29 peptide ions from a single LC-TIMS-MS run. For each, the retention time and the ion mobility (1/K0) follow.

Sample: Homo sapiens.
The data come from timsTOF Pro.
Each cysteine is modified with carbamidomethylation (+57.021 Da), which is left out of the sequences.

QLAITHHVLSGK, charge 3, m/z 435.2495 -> 1/K0 0.776, RT 28.0 min
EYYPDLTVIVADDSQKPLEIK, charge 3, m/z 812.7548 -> 1/K0 1.079, RT 81.1 min
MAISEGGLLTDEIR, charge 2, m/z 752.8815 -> 1/K0 1.028, RT 68.0 min
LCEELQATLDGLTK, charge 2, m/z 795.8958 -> 1/K0 1.069, RT 72.5 min
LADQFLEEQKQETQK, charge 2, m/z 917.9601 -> 1/K0 1.167, RT 39.5 min
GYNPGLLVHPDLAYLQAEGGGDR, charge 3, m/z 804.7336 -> 1/K0 0.950, RT 74.1 min
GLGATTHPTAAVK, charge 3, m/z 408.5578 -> 1/K0 0.782, RT 23.6 min
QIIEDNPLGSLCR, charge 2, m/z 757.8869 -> 1/K0 1.030, RT 63.9 min
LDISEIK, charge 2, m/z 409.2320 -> 1/K0 0.795, RT 34.5 min
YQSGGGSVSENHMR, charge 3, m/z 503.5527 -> 1/K0 0.819, RT 16.9 min
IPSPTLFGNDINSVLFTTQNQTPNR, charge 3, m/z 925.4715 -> 1/K0 1.085, RT 93.2 min
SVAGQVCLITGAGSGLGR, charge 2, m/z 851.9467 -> 1/K0 1.078, RT 61.2 min
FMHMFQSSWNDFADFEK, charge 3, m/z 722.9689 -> 1/K0 0.916, RT 82.3 min
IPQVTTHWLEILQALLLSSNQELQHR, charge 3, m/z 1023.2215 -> 1/K0 1.212, RT 108.7 min
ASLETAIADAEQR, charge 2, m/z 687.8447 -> 1/K0 1.004, RT 54.0 min
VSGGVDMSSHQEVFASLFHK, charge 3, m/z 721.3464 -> 1/K0 0.986, RT 63.3 min
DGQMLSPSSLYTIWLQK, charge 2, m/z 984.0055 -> 1/K0 1.179, RT 100.3 min
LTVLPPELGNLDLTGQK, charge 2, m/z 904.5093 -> 1/K0 1.133, RT 87.3 min
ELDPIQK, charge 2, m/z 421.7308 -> 1/K0 0.784, RT 29.8 min
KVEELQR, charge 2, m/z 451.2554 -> 1/K0 0.798, RT 4.3 min
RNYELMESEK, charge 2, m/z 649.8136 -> 1/K0 0.942, RT 25.9 min
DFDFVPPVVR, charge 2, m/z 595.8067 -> 1/K0 0.899, RT 78.7 min
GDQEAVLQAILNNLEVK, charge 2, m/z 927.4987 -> 1/K0 1.097, RT 103.5 min
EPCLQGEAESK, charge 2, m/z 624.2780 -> 1/K0 0.913, RT 24.7 min
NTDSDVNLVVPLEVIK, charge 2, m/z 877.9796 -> 1/K0 1.112, RT 84.4 min
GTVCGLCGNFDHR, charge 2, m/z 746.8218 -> 1/K0 1.043, RT 35.0 min
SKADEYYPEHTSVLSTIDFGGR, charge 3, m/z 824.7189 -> 1/K0 0.963, RT 61.3 min
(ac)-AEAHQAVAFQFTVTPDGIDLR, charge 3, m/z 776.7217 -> 1/K0 1.011, RT 89.6 min
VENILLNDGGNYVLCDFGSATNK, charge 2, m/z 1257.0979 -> 1/K0 1.336, RT 84.7 min